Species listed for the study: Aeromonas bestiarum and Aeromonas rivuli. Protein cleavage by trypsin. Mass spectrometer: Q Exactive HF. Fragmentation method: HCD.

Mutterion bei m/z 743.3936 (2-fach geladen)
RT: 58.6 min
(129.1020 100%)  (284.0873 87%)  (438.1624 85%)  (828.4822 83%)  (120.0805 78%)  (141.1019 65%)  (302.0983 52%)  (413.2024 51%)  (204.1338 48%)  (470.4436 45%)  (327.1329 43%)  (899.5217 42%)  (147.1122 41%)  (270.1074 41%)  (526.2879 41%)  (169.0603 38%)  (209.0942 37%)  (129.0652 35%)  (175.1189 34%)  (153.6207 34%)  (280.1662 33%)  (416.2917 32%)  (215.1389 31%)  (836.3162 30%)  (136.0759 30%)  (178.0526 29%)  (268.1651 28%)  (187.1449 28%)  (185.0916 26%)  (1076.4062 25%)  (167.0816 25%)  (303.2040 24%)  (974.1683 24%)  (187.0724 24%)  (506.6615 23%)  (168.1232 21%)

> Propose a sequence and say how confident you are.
{"EGDATLAPSLDLVGK": 0.99}

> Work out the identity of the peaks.
147.1122 y1 | 204.1338 y2 | 303.2040 y3 | 416.2917 y4 | 828.4822 y8 | 899.5217 y9 | 187.0724 b2 | 302.0983 b3 | 129.1020 y1-H2O | 169.0603 b2-H2O | 284.0873 b3-H2O | 413.2024 int(PSLD) | 526.2879 int(PSLDL)

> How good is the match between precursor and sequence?
The theoretical m/z is 743.3934, which gives an error of +0.3 ppm.